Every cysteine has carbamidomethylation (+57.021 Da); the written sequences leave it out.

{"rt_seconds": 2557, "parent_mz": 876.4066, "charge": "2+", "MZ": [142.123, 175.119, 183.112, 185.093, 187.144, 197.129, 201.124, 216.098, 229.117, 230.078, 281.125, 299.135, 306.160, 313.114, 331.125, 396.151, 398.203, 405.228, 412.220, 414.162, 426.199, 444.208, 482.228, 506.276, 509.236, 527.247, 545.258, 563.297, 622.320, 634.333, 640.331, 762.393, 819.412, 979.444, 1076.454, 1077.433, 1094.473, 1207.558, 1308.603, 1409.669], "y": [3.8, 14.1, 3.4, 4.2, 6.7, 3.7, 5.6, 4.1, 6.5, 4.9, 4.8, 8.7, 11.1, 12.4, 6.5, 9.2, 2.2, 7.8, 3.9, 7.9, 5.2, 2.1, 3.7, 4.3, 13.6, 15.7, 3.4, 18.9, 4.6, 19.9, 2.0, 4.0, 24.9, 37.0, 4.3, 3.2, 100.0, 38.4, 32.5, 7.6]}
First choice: LDGGTTIDCGQAGTVMR (confidence 99%)
Share of listed intensity explained: 78%
Backbone bonds with an ion: 13 of 16
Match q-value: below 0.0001
Stretches of unproven order: L1-D2, G3-T5
Interpreted peaks: 175.119 (y1+), 201.124 (a2+), 216.098 (int. GGT), 229.117 (b2+), 230.078 (int. DGG), 306.160 (y2+), 331.125 (int. DGGT), 405.228 (y3+), 426.199 (b5-H2O+), 444.208 (b5+), 506.276 (y4+), 527.247 (b6-H2O+), 545.258 (b6+), 563.297 (y5+), 634.333 (y6+), 640.331 (b7-H2O+), 762.393 (y7+), 819.412 (y8+), 979.444 (y9+), 1076.454 (y10-H2O+), 1094.473 (y10+), 1207.558 (y11+), 1308.603 (y12+)

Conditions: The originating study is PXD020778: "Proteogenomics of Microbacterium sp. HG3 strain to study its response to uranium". Species: Microbacterium sp. Conditions of this sample: strain: HG3. Proteolysis: trypsin. Data acquired on Q Exactive HF.